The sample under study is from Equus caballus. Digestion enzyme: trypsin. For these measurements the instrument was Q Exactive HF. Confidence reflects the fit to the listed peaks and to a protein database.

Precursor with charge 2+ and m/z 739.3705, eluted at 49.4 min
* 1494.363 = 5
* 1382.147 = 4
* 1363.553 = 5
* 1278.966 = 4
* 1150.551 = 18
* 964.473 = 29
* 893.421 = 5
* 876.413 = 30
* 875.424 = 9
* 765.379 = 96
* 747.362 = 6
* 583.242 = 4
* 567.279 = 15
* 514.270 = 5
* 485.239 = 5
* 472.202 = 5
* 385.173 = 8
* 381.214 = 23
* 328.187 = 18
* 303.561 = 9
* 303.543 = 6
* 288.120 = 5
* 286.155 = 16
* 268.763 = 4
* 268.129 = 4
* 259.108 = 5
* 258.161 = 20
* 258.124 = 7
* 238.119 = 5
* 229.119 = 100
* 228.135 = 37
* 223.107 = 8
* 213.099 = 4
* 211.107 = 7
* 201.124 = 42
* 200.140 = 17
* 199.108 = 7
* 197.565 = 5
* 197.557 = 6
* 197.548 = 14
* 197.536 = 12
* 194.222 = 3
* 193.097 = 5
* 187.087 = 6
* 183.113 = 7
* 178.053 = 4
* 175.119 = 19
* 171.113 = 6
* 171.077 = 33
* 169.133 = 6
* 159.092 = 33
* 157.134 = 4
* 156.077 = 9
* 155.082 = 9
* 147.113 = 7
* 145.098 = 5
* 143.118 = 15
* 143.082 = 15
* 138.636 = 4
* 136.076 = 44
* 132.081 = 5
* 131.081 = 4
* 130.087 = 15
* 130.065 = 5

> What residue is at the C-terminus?
Lysine, K.

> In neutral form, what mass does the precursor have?
Take the m/z, subtract 1.00728, multiply what remains by 2, and you get 1476.726 Da.

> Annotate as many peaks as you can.
147.113 (y1) | 381.214 (y3) | 567.279 (y5) | 765.379 (y7) | 964.473 (y9) | 1150.551 (y10) | 229.119 (b2) | 328.187 (b3) | 514.270 (b4) | 130.087 (y1-NH3) | 747.362 (y7-H2O) | 875.424 (y8-H2O) | 876.413 (y8-NH3) | 211.107 (b2-H2O) | 201.124 (a2) | 171.113 (int(PT-CO)) | 199.108 (int(PT)) | 258.124 (int(WA)) | 258.161 (int(VW-CO)) | 286.155 (int(VW)) | 288.120 (int(TGE)) | 385.173 (int(PTGE)) | 472.202 (int(PTGES)) | 159.092 (imm W)

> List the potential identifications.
{"VQ[Deamidated]VWAQPTGESFK": 0.95}

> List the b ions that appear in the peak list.
b2, b3 and b4.

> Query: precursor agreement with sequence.
Taking 739.3697 as the calculated m/z, the error equals +1.0 ppm.